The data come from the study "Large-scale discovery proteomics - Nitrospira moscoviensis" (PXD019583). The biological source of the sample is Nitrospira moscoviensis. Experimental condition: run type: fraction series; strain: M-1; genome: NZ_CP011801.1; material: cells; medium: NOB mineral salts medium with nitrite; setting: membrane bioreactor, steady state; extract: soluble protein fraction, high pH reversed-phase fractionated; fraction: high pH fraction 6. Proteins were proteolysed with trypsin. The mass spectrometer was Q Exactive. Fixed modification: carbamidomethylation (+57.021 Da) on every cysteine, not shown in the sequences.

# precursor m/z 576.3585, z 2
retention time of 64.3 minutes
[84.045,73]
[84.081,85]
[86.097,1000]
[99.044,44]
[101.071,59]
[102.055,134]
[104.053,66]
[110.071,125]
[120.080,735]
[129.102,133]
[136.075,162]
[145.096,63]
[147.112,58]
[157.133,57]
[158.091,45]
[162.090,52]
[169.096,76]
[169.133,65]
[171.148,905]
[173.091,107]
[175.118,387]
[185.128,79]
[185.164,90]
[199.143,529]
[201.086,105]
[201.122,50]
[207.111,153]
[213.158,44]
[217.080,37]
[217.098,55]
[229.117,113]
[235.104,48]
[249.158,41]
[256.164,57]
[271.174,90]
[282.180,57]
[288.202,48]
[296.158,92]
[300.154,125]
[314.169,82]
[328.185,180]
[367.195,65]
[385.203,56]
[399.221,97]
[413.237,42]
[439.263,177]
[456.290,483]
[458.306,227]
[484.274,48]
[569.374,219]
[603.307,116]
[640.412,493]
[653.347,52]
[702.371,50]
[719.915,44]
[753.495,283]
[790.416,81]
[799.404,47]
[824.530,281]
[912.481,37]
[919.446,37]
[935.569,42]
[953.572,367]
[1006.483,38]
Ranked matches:
1. VVEALAIPAIR - 0.99
Mods: none | Matched intensity: 70% | Backbone bonds with an ion: 8 of 10 | Protein match: DNA polymerase I (polA, A0A0K2GIU7) | Location: 93-103 | Order not fixed by the main ion series: P8-A9
Ion assignments: 84.05 -> imm(E-H2O), 86.10 -> imm(L/I), 102.06 -> imm(E), 157.13 -> internal AL-CO, 158.09 -> y1-NH3+, 169.10 -> internal PA, 171.15 -> a2+, 173.09 -> internal EA-CO, 175.12 -> y1+, 185.13 -> internal AL, 199.14 -> b2+, 201.09 -> internal EA, 201.12 -> internal VE-CO, 229.12 -> internal VE, 256.16 -> internal ALA, 271.17 -> y2-NH3+, 282.18 -> internal AIP, 288.20 -> y2+, 296.16 -> internal EAL-H2O, 300.15 -> internal VEA, 314.17 -> internal EAL, 328.19 -> b3+, 385.20 -> internal EALA, 399.22 -> b4+, 413.24 -> internal VEAL, 439.26 -> y4-NH3+, 456.29 -> y4+, 569.37 -> y5+, 640.41 -> y6+, 753.50 -> y7+, 824.53 -> y8+, 935.57 -> y9-H2O+, 953.57 -> y9+